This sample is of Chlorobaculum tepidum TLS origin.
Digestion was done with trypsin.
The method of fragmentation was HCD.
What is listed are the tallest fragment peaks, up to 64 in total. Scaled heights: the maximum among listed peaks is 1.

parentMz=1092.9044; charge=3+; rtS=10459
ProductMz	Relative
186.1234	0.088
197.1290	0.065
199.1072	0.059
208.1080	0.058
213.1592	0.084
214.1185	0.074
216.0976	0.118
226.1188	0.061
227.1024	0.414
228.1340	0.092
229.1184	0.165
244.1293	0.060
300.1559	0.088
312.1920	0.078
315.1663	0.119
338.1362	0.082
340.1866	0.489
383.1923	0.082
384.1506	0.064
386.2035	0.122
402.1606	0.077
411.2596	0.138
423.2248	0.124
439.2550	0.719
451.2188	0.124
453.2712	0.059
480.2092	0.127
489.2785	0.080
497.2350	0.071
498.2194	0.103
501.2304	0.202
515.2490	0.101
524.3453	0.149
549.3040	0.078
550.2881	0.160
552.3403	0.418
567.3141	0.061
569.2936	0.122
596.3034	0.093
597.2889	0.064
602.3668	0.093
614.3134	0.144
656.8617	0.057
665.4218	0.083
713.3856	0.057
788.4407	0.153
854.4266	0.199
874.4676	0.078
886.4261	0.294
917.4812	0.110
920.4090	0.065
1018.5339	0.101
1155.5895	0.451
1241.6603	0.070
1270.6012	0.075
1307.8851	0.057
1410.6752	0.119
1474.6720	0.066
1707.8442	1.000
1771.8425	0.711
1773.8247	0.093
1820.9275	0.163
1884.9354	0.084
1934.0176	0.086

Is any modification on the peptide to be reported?
Yes. What should be reported: oxidation on M19.

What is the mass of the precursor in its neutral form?
Mass (neutral) 3275.691 Da, computed as (m/z − 1.00728) × 3.

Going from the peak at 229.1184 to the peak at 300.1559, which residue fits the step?
The match is alanine (A): gap 71.0375, residue mass 71.0371.

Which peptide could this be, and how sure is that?
LDATNVVQPEIVIIPSIGM[Oxidation]DHTEWLGGSLR - 0.99

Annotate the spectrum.
489.2785 y5
602.3668 y6
788.4407 y7
917.4812 y8
1018.5339 y9
1155.5895 y10
1474.6720 y13
1771.8425 y16
886.4261 y16^2
1884.9354 y17
229.1184 b2
300.1559 b3
515.2490 b5
614.3134 b6
713.3856 b7
569.2936 y10-H2O^2
1410.6752 y13-CH4SO
1707.8442 y16-CH4SO
854.4266 y16-CH4SO^2
1820.9275 y17-CH4SO
1934.0176 y18-CH4SO
383.1923 b4-H2O
497.2350 b5-H2O
498.2194 b5-NH3
596.3034 b6-H2O
597.2889 b6-NH3
228.1340 internal LGG
315.1663 internal TNV
340.1866 internal PEI
386.2035 internal ATNV
402.1606 internal DATN
411.2596 internal IIPS
439.2550 internal PEIV
552.3403 internal PEIVI
665.4218 internal PEIVII

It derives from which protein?
Dihydrofolate synthase/folylpolyglutamate synthase (folC, Q8KFQ9), residues 101 to 130.